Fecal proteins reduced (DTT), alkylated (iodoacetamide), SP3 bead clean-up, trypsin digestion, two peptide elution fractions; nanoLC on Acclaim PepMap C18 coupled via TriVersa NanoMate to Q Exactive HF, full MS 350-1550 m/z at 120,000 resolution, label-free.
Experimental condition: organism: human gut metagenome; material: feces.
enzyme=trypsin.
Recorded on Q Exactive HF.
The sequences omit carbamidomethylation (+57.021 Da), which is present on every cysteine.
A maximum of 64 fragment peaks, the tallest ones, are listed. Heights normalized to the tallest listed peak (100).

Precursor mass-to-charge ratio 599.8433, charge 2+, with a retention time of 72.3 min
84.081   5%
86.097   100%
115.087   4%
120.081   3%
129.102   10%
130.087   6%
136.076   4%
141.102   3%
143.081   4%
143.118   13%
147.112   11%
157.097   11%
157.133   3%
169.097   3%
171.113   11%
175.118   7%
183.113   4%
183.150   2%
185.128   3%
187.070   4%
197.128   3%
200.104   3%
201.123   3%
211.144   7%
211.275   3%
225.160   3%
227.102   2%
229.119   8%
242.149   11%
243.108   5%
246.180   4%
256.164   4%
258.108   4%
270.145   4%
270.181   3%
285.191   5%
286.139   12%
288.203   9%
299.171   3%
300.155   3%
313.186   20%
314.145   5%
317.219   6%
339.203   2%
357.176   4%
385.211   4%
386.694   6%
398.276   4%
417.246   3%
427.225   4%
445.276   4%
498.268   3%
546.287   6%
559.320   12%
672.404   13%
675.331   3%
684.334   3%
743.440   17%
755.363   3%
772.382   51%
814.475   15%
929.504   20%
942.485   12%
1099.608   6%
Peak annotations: y1+ at 147.112, y2+ at 246.180, y3+ at 317.219, y4+ at 445.276, y5+ at 559.320, y6+ at 672.404, y7+ at 743.440, y8+ at 814.475, y9+ at 929.504, y11+ at 1099.608, b2+ at 157.097, b3+ at 270.181, b4+ at 385.211, y1-NH3+ at 130.087, a2+ at 129.102, internal GL-CO at 143.118, internal AL-CO at 157.133, internal GL at 171.113, internal AL at 185.128, internal DA at 187.070, internal QA at 200.104, internal LD-CO at 201.123, internal LD at 229.119, internal NQ at 243.108, internal DAA at 258.108, internal GLD at 286.139, internal ALN at 299.171, internal LDA at 300.155, internal NQA at 314.145, internal GLDA at 357.176, internal ALNQ at 427.225, imm. K-NH3 at 84.081, imm. L/I at 86.097
Ranking: {"VGLDAALNQAVK": "99%"}
Modified residues: none
Chemical formula: C52H91N15O17
Explained intensity: 63%
Cleavages seen: 11 of 11
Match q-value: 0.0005
Order taken from the database: none
Likely interfering peptide: AAIGIPEEELR (2+, m/z 599.33): b2+ at 143.081, y1+ at 175.118, b3+ at 256.164, y2+ at 288.203, b4+ at 313.186, y3+ at 417.246, y4+ at 546.287, y5+ at 675.331, y6+ at 772.382, y8+ at 942.485